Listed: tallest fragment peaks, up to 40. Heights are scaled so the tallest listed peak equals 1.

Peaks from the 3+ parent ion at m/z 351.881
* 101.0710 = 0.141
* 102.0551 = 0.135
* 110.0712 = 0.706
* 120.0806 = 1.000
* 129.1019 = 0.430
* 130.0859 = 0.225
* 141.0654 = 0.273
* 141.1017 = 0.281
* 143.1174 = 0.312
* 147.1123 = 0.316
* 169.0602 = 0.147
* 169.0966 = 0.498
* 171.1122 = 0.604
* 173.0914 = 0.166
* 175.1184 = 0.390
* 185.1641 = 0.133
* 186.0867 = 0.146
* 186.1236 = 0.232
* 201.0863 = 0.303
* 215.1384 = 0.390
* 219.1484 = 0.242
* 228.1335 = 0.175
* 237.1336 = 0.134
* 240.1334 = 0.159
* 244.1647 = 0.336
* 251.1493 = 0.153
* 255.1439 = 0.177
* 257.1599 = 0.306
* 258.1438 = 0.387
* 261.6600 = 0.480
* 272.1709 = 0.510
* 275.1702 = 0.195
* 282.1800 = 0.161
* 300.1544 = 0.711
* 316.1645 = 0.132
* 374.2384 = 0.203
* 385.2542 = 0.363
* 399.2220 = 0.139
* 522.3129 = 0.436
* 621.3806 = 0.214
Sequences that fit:
1. VAEVPALVQK, 99%
Modifications: none
Calculated monoisotopic mass: 1052.6230 Da
Intensity explained: 37%
Cleavages seen: 7 of 9
Neutral mass: 1052.621 Da
Order taken from the database: V1-A2, P5-A6
Fragment matches: 101.07 imm Q, 102.06 imm E, 129.10 y1-H2O, 130.09 y1-NH3, 143.12 a2, 147.11 y1, 171.11 b2, 244.16 y4++, 257.16 y2-H2O, 258.14 y2-NH3, 275.17 y2, 282.18 int PAL, 300.15 b3, 374.24 y3, 399.22 b4

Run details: Organism of origin: Rattus norvegicus. Recorded for this sample: method: nanoLC-MS/MS, data-dependent acquisition, label-free. Enzyme used for proteolysis: trypsin.